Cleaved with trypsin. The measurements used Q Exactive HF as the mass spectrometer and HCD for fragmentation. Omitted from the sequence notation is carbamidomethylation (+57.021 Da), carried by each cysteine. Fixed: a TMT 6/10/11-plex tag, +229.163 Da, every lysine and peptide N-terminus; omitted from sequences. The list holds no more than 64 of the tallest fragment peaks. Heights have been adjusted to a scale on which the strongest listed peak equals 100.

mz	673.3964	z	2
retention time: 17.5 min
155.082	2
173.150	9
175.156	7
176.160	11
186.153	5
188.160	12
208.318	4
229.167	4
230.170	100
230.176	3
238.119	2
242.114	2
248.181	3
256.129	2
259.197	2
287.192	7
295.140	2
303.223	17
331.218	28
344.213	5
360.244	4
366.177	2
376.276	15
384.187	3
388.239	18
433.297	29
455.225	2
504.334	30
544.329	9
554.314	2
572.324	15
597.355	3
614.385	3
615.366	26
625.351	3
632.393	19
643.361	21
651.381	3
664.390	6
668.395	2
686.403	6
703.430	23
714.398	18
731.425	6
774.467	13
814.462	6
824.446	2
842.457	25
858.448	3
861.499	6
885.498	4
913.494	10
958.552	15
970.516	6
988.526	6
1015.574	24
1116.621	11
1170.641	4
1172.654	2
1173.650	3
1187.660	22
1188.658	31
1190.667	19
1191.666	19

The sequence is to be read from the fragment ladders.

A precursor at m/z 673.3964 with charge 2+ means a neutral mass of 1344.778 Da.

y ladder as read from the C-terminus, with water plus a proton (19.018) as the base:
y1 376.276: +357.258 = K(+229.16)
y2 433.297: +57.021 = G
y3 504.334: +71.037 = A
y4 632.393: +128.059 = Q
y5 703.430: +71.037 = A
y6 774.467: +71.037 = A
y7 861.499: +87.032 = S
y8 958.552: +97.053 = P
y9 1015.574: +57.022 = G
MH+ - last y ion: 330.21 = T with the terminal +229.16

Reading the b ions from the N-terminus, with a proton (1.007) as the start:
b1 331.218: +330.211 = T with the terminal +229.16
b2 388.239: +57.021 = G
b4 572.324: +184.085 = perhaps P + S (order unknown)
b5 643.361: +71.037 = A
b6 714.398: +71.037 = A
b7 842.457: +128.059 = Q
b8 913.494: +71.037 = A
b9 970.516: +57.022 = G
How far from the last b ion to MH+ minus water? 357.26 = K(+229.16)

The matched peptide is TGPSAAQAGK, calculated mass 1344.777 Da.

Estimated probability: 99%
Matched peaks: int. GP (155.08); intact tag (230.17); int. PSA-18 (238.12); int. GPS (242.11); int. PSA (256.13); a1 (303.22); b1 (331.22); a2 (360.24); y1 (376.28); b2 (388.24); y2 (433.30); int. PSAAQ (455.23); y3 (504.33); a4 (544.33); b4-18 (554.31); b4 (572.32); y4-18 (614.39); y4-17 (615.37); b5-18 (625.35); y4 (632.39); b5 (643.36); precursor-18^2 (664.39); y5-17 (686.40); y5 (703.43); b6 (714.40); y6 (774.47); a7 (814.46); b7-18 (824.45); b7 (842.46); y7 (861.50); a8 (885.50); b8 (913.49); y8 (958.55); b9 (970.52); y9 (1015.57)